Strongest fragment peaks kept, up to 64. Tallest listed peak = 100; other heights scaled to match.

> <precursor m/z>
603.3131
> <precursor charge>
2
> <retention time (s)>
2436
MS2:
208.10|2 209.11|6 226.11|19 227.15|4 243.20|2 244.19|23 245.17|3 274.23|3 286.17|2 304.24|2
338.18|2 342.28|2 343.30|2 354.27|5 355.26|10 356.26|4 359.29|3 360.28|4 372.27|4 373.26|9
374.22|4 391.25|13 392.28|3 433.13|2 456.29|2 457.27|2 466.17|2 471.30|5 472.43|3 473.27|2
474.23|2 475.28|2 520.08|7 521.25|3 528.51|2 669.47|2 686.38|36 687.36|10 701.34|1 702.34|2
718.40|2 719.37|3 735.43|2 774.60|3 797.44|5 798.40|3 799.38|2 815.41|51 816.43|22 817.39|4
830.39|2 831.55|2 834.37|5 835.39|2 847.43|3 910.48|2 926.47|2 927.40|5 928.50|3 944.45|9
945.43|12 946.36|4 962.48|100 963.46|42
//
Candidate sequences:
1. DKFETNVQPK, probability 99%
Mass error: +2.4 ppm | Cleavages seen: 5 of 9 | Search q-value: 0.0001 | Source protein: Aldo/keto reductase (B9G79_02005, A0A1Z3N4T8) | Position in protein: 192-201 | Residues the ladder does not order: D1-K2, T5-N6, Q8-K10
Identified fragments:
226.11	b2-H2O
244.19	y2 or b2
354.27	y3-H2O
355.26	y3-NH3
372.27	y3
373.26	b3-H2O
391.25	b3
392.28	b3 iso1
471.30	y4
686.38	y6
687.36	y6 iso1
718.40	b6-NH3
797.44	y7-H2O
815.41	y7
834.37	b7
835.39	b7 iso1
944.45	b8-H2O or y8-H2O
945.43	b8-NH3 or y8-NH3
962.48	y8
963.46	y8 iso1

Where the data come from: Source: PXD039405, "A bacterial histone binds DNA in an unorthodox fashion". Sample conditions: organism: Bdellovibrio bacteriovorus; material: cells; extract: sucrose gradient top fraction (soluble cytosolic proteins); method: LTQ Orbitrap Velos, CID, 120 min stepped gradient. The protease used was trypsin. The spectra were recorded with CID fragmentation. The fragment scans are low resolution (about ±0.5 m/z).